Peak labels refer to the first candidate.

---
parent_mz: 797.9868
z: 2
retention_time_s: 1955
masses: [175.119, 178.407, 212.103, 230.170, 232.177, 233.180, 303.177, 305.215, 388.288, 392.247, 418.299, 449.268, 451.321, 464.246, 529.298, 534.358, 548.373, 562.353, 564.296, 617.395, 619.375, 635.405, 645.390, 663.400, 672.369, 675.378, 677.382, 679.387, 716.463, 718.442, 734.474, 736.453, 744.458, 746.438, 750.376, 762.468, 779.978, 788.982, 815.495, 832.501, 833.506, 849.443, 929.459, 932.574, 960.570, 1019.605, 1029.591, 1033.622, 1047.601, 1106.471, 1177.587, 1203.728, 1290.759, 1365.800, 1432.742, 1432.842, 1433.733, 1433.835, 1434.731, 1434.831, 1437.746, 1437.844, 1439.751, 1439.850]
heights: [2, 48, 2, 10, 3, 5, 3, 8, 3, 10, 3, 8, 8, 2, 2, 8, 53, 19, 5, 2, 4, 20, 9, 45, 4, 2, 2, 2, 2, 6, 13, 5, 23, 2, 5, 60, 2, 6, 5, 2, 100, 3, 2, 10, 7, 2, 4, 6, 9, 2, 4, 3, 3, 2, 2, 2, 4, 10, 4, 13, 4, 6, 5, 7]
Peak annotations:
ion	m/z
y1 +K(tmtpro)	451.321
y2 +P	548.373
y3 +S	635.405
y4 +T	736.453
y5 +P	833.506
y6 +V	932.574
y7 +T	1033.622
y9 +GL	1203.728
b1 +(tmtpro)-S	392.247
b2 +G	449.268
b3 +L	562.353
b4 +T	663.400
b5 +V	762.468
b7 +PT	960.570
b8 +S	1047.601
y3-H2O	617.395
y4-H2O	718.442
y5-H2O	815.495
b4-H2O	645.390
b5-H2O	744.458
b8-H2O	1029.591
a3	534.358
a5	734.474
a8	1019.605
parent-H2O²⁺	788.982
tag ion	305.215
Match: (tmtpro)-SGLTVPTSPK(tmtpro)
Estimated confidence: 0.99
Chemical formula: C59[13C]14H125N13[15N]4O21 | Matched intensity: 71% | Backbone bonds with an ion: 9 of 9 | Protein match: Programmed cell death protein 4 (PDCD4, Q53EL6) | Protein positions: 87-96 | Measured neutral mass: 1593.959 Da

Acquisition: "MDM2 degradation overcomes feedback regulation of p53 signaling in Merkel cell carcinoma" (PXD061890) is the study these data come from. Species: Homo sapiens. Cells lysed in 8 M urea/EPPS, reduced (TCEP), alkylated (iodoacetamide), methanol-chloroform precipitated, trypsin digested, TMT labelled and fractionated; analysed on Orbitrap Fusion Lumos. Enzymatic digestion was performed using trypsin. Fragmentation: HCD; instrument: Orbitrap Fusion Lumos.